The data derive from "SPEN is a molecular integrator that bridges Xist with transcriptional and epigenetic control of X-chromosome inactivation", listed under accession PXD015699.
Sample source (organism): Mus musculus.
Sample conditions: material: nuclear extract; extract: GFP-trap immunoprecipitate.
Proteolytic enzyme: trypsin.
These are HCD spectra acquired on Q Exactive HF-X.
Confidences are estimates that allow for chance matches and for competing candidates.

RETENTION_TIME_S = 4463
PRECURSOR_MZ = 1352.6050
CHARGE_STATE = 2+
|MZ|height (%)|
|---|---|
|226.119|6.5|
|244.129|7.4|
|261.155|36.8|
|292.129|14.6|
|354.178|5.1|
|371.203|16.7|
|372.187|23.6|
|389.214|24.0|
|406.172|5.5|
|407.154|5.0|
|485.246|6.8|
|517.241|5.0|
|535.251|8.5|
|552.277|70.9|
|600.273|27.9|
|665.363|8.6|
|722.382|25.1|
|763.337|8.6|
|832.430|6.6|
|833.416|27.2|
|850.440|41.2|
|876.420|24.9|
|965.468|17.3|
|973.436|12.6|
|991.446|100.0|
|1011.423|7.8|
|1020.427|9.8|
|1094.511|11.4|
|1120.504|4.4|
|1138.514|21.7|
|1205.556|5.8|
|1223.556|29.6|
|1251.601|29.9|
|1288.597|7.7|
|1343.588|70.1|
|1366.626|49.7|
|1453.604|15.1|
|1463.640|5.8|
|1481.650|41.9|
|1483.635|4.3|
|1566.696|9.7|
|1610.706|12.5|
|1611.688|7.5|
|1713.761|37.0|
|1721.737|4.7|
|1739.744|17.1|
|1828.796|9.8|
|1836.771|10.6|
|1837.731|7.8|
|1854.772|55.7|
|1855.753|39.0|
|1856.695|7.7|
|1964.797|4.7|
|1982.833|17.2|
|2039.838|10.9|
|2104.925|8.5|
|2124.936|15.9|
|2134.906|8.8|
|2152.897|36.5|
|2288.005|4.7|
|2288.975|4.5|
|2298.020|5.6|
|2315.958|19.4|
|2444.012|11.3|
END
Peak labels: b8 991.446, y4 552.277, prec-H2O²⁺ 1343.588, b15 1854.772, b11 1366.626, b12 1481.650, y7 850.440, y14 1713.761, y2 261.155, b10 1251.601, y10 1223.556, b5 600.273, y7-NH3 833.416, y6 722.382, b7 876.420, y3 389.214, y3-NH3 372.187, b9 1138.514, y8 965.468, b16 1982.833, b14 1739.744, y3-H2O 371.203, y12 1453.604, YQ internal 292.129, b8-H2O 973.436, b13 1610.706, y9 1094.511, b17 2039.838, b15-H2O 1836.771, b17²⁺ 1020.427, y15 1828.796, y13 1566.696, b18-H2O 2134.906, b6 763.337, y5 665.363, y4-NH3 535.251, y17 2104.925, b15-NH3 1837.731, b17-H2O²⁺ 1011.423, y2-NH3 244.129, b4 485.246, b12-H2O 1463.640, YQN internal 406.172, b14-H2O 1721.737, b16-H2O 1964.797, b9-H2O 1120.504
ID: EAQRDYLDFLDDEEDQGIYQNK
Assignment confidence: 99%
Mods: none
Chemical formula: C116H170N30O45
Error: +0.7 ppm
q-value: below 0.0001
Precursor neutral mass: 2703.195 Da
Order not fixed by the main ion series: E1-R4, N21-K22